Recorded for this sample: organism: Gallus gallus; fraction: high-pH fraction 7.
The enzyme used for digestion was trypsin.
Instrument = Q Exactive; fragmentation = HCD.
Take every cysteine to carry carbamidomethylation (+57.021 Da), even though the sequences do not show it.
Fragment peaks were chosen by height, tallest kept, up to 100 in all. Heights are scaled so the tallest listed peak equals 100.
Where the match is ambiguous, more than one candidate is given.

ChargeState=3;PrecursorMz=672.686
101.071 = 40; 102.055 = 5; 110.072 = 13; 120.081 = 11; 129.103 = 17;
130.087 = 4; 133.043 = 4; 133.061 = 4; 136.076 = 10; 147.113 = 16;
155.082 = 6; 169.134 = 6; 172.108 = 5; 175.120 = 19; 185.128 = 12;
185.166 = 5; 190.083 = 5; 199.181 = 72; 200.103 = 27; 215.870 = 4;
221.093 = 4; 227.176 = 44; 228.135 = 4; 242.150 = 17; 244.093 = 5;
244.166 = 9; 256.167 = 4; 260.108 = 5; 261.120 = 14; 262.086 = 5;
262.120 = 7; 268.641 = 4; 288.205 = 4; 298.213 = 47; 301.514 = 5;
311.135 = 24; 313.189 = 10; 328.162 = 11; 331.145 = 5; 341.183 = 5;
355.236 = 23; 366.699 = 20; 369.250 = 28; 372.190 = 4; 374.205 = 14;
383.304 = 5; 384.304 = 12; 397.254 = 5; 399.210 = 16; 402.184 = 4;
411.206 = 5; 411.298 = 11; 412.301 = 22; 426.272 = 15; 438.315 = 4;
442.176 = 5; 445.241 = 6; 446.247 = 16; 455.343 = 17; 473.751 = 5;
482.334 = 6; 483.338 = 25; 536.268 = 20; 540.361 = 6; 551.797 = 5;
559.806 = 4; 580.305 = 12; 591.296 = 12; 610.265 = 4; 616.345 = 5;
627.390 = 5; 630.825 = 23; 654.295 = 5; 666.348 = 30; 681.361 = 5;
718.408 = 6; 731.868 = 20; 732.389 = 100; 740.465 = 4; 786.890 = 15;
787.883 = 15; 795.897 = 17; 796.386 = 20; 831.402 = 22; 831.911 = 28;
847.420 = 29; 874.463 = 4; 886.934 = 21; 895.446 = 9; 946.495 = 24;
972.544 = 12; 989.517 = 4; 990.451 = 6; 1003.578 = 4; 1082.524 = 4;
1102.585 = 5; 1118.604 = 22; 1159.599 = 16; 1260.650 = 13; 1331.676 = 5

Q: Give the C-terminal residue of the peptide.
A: That is arginine (R).

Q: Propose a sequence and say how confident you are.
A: LLQAQMATGGVVDPVHSHR (confident)

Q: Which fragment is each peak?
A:
101.071	Imm-Q
110.072	Imm-H
172.108	QA-CO internal
175.120	y1
199.181	a2
200.103	QA internal
227.176	b2
242.150	LQ internal
256.167	GVV internal
260.108	QM internal
268.641	y4²⁺
313.189	LQA internal
328.162	QAQ internal
331.145	AQM internal
355.236	b3
366.699	y6²⁺
399.210	y3
402.184	AQMA internal
426.272	b4
473.751	y8²⁺
536.268	y4
551.797	y10²⁺
580.305	y11²⁺
630.825	y12²⁺
666.348	y13²⁺
731.868	y14²⁺
732.389	y6
786.890	y15-H2O²⁺
795.897	y15²⁺
831.402	y16²⁺
831.911	y16²⁺ isotope
847.420	y7
886.934	y17-NH3²⁺
895.446	y17²⁺
946.495	y8
1102.585	y10
1159.599	y11
1260.650	y12
1331.676	y13

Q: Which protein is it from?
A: Desmoplakin spectrin-like domain-containing protein (LOC107050955, A0A8V0Y0I0, Gallus gallus), residues 862 to 880.

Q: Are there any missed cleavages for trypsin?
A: Zero missed sites.

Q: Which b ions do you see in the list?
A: b2, b3 and b4.